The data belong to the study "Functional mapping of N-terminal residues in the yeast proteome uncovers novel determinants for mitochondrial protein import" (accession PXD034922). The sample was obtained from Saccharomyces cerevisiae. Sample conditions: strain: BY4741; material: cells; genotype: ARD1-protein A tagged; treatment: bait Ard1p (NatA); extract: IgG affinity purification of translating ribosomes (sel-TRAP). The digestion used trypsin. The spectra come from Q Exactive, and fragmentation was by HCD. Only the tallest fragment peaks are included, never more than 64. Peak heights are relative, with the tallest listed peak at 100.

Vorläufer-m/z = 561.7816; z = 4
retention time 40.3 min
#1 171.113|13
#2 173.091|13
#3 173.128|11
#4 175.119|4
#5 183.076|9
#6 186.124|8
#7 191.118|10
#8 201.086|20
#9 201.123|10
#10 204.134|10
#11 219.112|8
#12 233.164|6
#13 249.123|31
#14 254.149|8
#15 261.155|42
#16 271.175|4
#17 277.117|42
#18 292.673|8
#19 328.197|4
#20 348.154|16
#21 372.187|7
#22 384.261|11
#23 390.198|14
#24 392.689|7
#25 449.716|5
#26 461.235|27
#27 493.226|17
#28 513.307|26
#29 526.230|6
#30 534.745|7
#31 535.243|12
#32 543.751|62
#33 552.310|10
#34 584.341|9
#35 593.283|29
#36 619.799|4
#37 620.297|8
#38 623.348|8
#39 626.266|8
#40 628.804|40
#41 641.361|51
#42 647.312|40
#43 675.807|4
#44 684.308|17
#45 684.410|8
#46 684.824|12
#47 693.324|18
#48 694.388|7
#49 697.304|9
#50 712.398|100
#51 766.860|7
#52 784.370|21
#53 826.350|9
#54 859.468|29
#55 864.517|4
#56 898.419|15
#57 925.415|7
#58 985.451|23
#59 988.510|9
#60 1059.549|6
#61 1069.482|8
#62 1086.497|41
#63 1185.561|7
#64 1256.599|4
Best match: KAALEAGAFEAVTSNHWAEGGK (secure, 99%)
Modified residues: none; Molecular formula: C99H150N28O32; Monoisotopic mass: 2243.0971 Da; Error: +0.1 ppm; Explained intensity: 89%; Backbone bonds with an ion: 18 of 21; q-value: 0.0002; From protein: C-1-tetrahydrofolate synthase, cytoplasmic (ADE3, P07245); Residues: 784-805; Measured neutral mass: 2243.097 Da; Order not fixed by the main ion series: K1-A3, G21-K22
Fragment matches: y2 (204.134) | y3 (261.155) | y4 (390.198) | y5 (461.235) | y6 (647.312) | y7 (784.370) | y7^2+ (392.689) | y8 (898.419) | y8^2+ (449.716) | y9 (985.451) | y9^2+ (493.226) | y10 (1086.497) | y10^2+ (543.751) | y11 (1185.561) | y11^2+ (593.283) | y12 (1256.599) | y12^2+ (628.804) | y13^2+ (693.324) | y14^2+ (766.860) | b3 (271.175) | b4 (384.261) | b5 (513.307) | b6 (584.341) | b6^2+ (292.673) | b7 (641.361) | b8 (712.398) | b9 (859.468) | b10 (988.510) | b11 (1059.549) | y2-18 (186.124) | y4-18 (372.187) | y10-18^2+ (534.745) | y10-17^2+ (535.243) | y12-18^2+ (619.799) | y12-17^2+ (620.297) | b3-17 (254.149) | b7-18 (623.348) | b8-18 (694.388) | AV internal (171.113) | EA-28 internal (173.091) | VT-28 internal (173.128) | EA-18 internal (183.076) | AF-28 internal (191.118) | EA internal (201.086) | VT internal (201.123) | AF internal (219.112) | FE-28 internal (249.123) | FE internal (277.117) | AFE internal (348.154)